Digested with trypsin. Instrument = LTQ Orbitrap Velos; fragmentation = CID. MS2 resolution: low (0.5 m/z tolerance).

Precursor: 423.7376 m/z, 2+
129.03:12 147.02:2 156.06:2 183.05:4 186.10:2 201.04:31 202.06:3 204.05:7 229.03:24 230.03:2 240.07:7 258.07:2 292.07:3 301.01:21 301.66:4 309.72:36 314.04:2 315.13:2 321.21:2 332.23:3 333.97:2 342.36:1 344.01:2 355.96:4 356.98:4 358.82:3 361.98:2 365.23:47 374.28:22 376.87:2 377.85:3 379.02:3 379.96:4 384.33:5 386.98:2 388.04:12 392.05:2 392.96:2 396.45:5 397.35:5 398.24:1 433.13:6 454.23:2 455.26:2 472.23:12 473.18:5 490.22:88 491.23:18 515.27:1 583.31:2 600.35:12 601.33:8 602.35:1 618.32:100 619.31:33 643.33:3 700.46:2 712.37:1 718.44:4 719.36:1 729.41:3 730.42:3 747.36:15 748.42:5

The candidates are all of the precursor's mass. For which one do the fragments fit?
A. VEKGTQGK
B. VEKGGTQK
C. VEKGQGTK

VEKGTQGK, listed as A.

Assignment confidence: very strong, 99%
Fragment assignments:
ion	m/z
y6	618.32
y5	490.22
y7-H2O 2+	365.23
y6 2+	309.72
y6 iso1	619.31
a2	201.04
b2	229.03
y7 2+	374.28
y5 iso1	491.23
y7	747.36
y6-H2O	600.35
y1-H2O	129.03
y5-H2O	472.23
y2	204.05
y4	433.13
y7 iso1	748.42
y7-H2O	729.41
b6	643.33
y3	332.23
y3-NH3	315.13
y3-H2O	314.04
b5	515.27